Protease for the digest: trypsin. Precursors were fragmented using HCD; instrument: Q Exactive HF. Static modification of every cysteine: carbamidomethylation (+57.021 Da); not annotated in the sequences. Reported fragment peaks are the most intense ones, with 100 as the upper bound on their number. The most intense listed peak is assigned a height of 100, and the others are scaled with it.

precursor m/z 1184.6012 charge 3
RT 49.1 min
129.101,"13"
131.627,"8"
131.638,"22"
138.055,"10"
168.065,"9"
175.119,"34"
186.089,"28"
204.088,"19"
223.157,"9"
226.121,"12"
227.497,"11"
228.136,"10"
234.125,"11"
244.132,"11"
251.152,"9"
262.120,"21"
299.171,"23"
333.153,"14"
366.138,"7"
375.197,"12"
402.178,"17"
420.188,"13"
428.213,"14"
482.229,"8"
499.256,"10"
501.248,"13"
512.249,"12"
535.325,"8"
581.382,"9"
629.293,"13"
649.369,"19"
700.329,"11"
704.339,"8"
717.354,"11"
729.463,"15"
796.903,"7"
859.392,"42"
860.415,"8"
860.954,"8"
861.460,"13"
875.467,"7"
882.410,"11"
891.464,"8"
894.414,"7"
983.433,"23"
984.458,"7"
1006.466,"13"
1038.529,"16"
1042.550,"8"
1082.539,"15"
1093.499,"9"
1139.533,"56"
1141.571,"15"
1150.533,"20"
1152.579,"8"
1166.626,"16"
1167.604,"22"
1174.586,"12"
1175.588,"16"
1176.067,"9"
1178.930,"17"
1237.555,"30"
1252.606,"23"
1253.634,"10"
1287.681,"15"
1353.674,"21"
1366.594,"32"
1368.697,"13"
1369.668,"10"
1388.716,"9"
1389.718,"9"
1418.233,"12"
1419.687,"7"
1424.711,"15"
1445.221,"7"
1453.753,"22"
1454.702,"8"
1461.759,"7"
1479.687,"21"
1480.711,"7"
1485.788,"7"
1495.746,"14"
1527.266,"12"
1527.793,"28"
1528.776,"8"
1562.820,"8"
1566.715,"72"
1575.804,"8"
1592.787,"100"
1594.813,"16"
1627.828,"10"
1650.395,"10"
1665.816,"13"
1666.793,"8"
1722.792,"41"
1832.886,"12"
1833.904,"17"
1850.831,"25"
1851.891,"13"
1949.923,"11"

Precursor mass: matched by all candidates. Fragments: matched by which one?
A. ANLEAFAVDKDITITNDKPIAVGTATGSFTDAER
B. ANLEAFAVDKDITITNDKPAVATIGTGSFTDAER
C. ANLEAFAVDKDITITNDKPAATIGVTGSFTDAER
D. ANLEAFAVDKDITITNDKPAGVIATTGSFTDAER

It is C, ANLEAFAVDKDITITNDKPAATIGVTGSFTDAER. Count the b and y ions that match: 23 for A, 24 for B, 27 for C and 24 for D.

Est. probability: 99%
Marked peaks:
175.12,y1+
186.09,b2+
226.12,internal AAT-H2O
244.13,internal AAT
299.17,b3+
375.20,y3+
428.21,b4+
482.23,b5-NH3+
499.26,b5+
629.29,b6-NH3+
700.33,b7-NH3+
704.34,y14-NH3++
717.35,b7+
796.90,y16++
860.95,y17++
861.46,y17++ iso1
882.41,y8+
983.43,y9+
1082.54,y21++
1139.53,y11+
1141.57,b22-H2O++
1174.59,b11+
1175.59,b11+ iso1
1178.93,p-NH3+++
1252.61,y12+
1287.68,b12+
1353.67,y13+
1368.70,y26++
1388.72,b13+
1389.72,b13+ iso1
1418.23,y27++
1424.71,y14+
1445.22,y28-NH3++
1453.75,y28++
1495.75,y15+
1527.27,y29++
1562.82,y30++
1592.79,y16+
1949.92,y19+
Likely co-fragmented peptide: NFASVQGVSLESGSFPSYSSYR (2+, m/z 1185.05): b2+ 262.12, b4+ 420.19, y4+ 512.25, y7+ 859.39, y8+ 1006.47, y9+ 1093.50, y11+ 1237.56, y12+ 1366.59, y13+ 1479.69, y14+ 1566.72